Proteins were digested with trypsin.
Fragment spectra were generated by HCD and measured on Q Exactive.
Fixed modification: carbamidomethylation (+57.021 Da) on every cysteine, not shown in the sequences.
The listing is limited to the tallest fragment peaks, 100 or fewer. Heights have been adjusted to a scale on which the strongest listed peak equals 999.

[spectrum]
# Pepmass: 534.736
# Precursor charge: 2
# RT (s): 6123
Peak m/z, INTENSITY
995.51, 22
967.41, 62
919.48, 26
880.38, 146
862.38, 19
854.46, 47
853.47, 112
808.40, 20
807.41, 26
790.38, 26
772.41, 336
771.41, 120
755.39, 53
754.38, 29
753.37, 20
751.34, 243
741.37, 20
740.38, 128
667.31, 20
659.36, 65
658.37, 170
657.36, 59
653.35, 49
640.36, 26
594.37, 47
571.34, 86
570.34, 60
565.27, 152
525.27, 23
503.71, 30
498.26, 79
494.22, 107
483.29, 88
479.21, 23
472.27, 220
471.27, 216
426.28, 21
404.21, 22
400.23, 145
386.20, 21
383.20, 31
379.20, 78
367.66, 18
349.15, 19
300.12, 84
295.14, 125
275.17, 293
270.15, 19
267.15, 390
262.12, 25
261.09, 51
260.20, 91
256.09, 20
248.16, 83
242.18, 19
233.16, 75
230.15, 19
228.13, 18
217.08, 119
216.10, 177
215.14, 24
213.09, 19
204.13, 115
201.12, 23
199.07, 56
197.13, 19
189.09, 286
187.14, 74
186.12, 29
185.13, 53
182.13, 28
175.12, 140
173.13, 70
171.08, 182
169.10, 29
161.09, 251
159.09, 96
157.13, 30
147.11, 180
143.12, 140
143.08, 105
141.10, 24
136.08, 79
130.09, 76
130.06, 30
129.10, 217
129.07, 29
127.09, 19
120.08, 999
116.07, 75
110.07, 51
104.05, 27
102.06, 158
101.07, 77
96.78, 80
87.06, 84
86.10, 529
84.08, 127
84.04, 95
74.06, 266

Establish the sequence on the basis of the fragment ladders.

A neutral mass of 1067.457 Da follows from the precursor at m/z 534.736 with charge 2+.

y fragments, read from the C-terminus, starting with one water and one proton (19.018):
y1 147.11: +128.09 = K
y2 248.16: +101.05 = T
y3 379.20: +131.04 = M
y4 494.22: +115.02 = D
y5 565.27: +71.05 = A
y6 751.34: +186.07 = W
y7 880.38: +129.04 = E
y8 967.41: +87.03 = S
The whole peptide (MH+) lies 101.05 above the last y ion, matching T

The sequence assigned to this spectrum is TSEWADMTK, and its computed mass is 1067.459 Da.

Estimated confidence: near certain
Fragment annotation: b2 (189.09) | a1 (74.06) | a2 (161.09) | y6 (751.34) | y1-H2O (129.10) | b2-H2O (171.08) | y1 (147.11) | imm E (102.06) | y5 (565.27) | y7 (880.38) | imm K-NH3 (84.08) | y4 (494.22) | imm W (159.09) | imm E-H2O (84.04) | b3-H2O (300.12) | y2 (248.16) | y3 (379.20) | y1-NH3 (130.09) | y8 (967.41) | imm M (104.05) | y2-H2O (230.15) | y7-H2O (862.38) | y6-NH3++ (367.66)